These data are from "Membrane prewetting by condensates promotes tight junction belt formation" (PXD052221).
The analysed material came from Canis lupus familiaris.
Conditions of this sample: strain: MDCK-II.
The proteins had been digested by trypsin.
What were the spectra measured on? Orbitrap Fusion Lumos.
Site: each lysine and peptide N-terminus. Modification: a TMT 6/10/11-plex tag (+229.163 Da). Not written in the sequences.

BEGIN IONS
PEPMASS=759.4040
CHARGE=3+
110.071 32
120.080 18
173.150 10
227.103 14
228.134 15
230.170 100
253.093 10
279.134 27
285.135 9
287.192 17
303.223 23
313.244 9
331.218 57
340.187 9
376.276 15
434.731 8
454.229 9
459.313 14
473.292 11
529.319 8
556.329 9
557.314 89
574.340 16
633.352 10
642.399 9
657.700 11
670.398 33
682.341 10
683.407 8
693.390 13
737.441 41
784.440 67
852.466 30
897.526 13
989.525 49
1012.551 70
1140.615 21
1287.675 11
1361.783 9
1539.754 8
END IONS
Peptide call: TPELNLDQFHDKTPY (prob. 99%)
PTMs: only the fixed ones | Theoretical neutral mass: 2275.1890 Da | Precursor mass error: +0.5 ppm | Intensity explained: 88% | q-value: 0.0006 | Source protein: Calnexin (CANX, P24643) | Protein positions: 172-186 | Residues the ladder does not order: P2-E3, K12-T13, P14-Y15
Ion assignments: 230.170 is tag ion, 557.314 is b3, 1012.551 is b7, 784.440 is b5, 331.218 is b1, 989.525 is y6, 737.441 is y4, 670.398 is b4, 110.071 is imm H, 852.466 is y5, 279.134 is y2, 303.223 is a1, 1140.615 is b8, 120.080 is imm F, 574.340 is internal DKT, 228.134 is internal LN, 459.313 is internal KT, 227.103 is internal PE, 897.526 is b6, 473.292 is internal DK, 1287.675 is b9, 682.341 is internal PELNLD, 253.093 is internal HD, 454.229 is internal PELN, 556.329 is internal DKT-H2O, 642.399 is a4, 340.187 is internal PEL, 285.135 is internal FH, 1539.754 is b11, 529.319 is a3